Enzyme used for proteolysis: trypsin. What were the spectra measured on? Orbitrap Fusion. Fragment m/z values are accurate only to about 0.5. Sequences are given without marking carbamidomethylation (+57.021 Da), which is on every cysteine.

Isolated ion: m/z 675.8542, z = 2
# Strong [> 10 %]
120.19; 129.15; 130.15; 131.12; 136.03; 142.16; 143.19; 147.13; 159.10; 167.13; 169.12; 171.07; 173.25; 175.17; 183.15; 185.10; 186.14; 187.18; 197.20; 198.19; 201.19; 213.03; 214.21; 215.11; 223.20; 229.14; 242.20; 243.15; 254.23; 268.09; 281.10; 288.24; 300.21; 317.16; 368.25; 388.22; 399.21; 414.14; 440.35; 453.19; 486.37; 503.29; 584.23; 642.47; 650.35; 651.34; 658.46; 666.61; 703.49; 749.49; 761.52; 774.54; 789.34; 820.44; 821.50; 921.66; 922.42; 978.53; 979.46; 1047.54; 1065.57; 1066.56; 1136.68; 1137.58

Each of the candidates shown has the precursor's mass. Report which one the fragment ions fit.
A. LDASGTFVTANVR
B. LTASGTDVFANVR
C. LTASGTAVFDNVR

Chosen: C (LTASGTAVFDNVR). The b and y ions that match come to 4 for A, 8 for B and 11 for C.

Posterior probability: 99%
Ion assignments: 175.17: y(1) | 388.22: y(3) | 503.29: y(4) | 650.35: y(5) | 749.49: y(6) | 820.44: y(7) | 978.53: y(9) | 1065.57: y(10) | 1136.68: y(11) | 215.11: b(2) | 1047.54: y(10)-H2O | 197.20: b(2)-H2O | 584.23: b(7)-H2O | 187.18: a(2) | 120.19: immonium F | 651.34: y(5) 13C | 821.50: y(7) 13C | 979.46: y(9) 13C | 1066.56: y(10) 13C | 1137.58: y(11) 13C